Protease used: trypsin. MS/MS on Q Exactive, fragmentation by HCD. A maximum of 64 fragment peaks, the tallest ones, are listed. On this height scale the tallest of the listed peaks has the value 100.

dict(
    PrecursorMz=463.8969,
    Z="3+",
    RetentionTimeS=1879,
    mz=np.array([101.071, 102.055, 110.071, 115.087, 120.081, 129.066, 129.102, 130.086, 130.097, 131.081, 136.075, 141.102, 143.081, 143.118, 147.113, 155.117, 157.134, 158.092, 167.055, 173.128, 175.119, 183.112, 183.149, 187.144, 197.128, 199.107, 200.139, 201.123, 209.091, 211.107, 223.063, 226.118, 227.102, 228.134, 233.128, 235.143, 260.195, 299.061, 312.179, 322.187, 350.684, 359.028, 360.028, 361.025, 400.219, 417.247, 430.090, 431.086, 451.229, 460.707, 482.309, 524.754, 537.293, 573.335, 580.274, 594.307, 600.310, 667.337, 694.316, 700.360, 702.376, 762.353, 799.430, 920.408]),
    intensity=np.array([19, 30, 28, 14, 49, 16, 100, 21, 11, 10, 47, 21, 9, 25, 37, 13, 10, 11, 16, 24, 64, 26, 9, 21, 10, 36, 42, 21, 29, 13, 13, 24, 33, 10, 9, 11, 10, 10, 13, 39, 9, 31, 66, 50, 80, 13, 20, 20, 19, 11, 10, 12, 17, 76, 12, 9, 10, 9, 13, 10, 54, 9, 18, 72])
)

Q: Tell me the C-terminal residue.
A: R, that is, arginine.

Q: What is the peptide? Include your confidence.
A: NLNKPENEEFR [99%]

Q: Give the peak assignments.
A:
102.055	immonium E
120.081	immonium F
158.092	y(1)-NH3
175.119	y(1)
200.139	a(2)
211.107	b(2)-NH3
226.118	y(3)++
228.134	b(2)
322.187	y(2)
451.229	y(3)
460.707	y(7)++
524.754	y(8)++
580.274	y(4)
694.316	y(5)
920.408	y(7)

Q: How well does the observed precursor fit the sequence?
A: The calculated m/z is 463.8968, so the error is +0.3 ppm.

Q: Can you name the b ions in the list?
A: b2.